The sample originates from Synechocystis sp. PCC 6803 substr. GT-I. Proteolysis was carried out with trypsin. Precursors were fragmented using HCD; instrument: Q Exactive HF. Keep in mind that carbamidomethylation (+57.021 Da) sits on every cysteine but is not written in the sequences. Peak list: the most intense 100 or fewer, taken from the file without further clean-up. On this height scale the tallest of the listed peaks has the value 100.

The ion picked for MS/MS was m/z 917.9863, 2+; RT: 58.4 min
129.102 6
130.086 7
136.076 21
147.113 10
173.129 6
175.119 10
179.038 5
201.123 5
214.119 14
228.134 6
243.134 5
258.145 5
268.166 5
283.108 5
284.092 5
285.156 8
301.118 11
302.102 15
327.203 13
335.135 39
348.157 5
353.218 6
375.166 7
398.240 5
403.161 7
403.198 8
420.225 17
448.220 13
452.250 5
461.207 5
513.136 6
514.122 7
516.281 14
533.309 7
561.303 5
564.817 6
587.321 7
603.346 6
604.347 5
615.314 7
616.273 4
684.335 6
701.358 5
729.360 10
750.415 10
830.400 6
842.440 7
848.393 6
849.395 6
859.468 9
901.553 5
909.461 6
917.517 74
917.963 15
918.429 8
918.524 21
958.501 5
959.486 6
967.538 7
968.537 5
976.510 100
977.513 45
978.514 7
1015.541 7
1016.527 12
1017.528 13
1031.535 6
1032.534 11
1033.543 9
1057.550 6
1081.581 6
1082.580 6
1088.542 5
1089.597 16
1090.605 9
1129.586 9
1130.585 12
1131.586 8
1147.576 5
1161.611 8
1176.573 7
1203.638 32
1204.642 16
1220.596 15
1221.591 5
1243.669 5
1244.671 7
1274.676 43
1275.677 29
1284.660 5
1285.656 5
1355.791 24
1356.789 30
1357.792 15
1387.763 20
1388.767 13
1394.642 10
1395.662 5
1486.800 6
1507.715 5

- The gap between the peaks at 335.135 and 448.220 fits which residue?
  Measured gap 113.085 versus residue mass 113.084: a match to leucine or isoleucine (L/I).

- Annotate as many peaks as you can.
  y1 = 147.113, y5 = 603.346, y6 = 750.415, y8 = 976.510, y9 = 1089.597, y10 = 1203.638, y11 = 1274.676, y12 = 1387.763, b3 = 335.135, b4 = 448.220, b5 = 561.303, b8 = 859.468, y1-18 = 129.102, y1-17 = 130.086, y8-18 = 958.501, y8-17 = 959.486, b6-17 = 615.314, b7-17 = 729.360, b8-17 = 842.440, a4 = 420.225, a5 = 533.309, int. NL = 228.134, int. GNL = 285.156, int. GNLL = 398.240, int. PEFNQ = 616.273, Imm-Y = 136.076, y5 isotope = 604.347, y8 isotope = 977.513, y8 2nd isotope = 978.514, y9 isotope = 1090.605, y10 isotope = 1204.642, y11 isotope = 1275.677, y12 isotope = 1388.767

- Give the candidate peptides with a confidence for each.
  YGNLLANLPEFNQTLK [99%]